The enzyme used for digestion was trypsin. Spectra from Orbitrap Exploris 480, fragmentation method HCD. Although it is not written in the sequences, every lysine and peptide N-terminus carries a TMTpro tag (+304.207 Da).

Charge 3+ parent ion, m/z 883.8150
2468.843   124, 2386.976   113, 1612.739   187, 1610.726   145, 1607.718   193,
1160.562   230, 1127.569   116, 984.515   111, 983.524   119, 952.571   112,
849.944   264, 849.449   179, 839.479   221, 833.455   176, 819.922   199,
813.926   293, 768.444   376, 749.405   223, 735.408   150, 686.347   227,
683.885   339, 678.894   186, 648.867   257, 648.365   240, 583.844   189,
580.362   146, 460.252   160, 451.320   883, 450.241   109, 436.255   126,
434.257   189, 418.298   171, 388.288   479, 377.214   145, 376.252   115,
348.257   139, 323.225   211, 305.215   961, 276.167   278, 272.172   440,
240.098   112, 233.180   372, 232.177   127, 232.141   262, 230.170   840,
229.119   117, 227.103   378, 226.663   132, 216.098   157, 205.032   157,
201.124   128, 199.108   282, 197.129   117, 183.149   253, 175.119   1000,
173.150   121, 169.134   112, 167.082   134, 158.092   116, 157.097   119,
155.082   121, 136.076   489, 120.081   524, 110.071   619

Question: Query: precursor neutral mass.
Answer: 2648.423 Da, the result of (m/z minus 1.00728) times 3.

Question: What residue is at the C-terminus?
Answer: Residue: lysine (K).

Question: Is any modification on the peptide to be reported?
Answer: No modification to report.

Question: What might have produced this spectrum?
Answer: EKNWEAMEALASTEK, confident

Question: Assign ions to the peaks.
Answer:
305.215  cleaved tag
434.257  b1+
451.320  y1+
580.362  y2+
583.844  b4++
648.365  b5++
648.867  b5++ isotope
683.885  b6++
749.405  b7++
768.444  y4+
813.926  b8++
839.479  y5+
849.449  b9++
849.944  b9++ isotope
952.571  y6+

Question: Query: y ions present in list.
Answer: y1, y2, y4, y5 and y6.

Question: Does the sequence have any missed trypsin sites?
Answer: After K2; 1 in total.

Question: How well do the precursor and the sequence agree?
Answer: With a calculated m/z of 883.8173, the error comes to -2.6 ppm.